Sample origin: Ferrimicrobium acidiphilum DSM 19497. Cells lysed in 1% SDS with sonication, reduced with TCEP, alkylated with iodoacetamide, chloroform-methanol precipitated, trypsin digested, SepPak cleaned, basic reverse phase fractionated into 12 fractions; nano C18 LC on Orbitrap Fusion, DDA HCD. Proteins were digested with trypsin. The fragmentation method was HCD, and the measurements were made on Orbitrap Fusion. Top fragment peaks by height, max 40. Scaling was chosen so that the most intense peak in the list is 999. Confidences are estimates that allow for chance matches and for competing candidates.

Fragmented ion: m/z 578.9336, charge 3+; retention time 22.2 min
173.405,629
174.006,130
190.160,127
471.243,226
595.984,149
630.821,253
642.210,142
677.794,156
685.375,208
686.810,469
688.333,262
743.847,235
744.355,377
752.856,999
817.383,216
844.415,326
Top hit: TEEDGMHHLGGAVPER (good)
Molecular formula: C71H111N23O26S | Monoisotopic mass: 1733.7791 Da | Precursor mass error: -0.1 ppm | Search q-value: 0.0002 | Protein: Esterase EstB (estB, A0A0D8FW47) | Position in protein: 247-262 | Stretches of unproven order: G5-L9, G10-R16
Fragment ions: 685.375 (y7), 630.821 (y12^2), 688.333 (y13^2), 752.856 (y14^2), 817.383 (y15^2), 743.847 (y14-H2O^2), 744.355 (y14-NH3^2)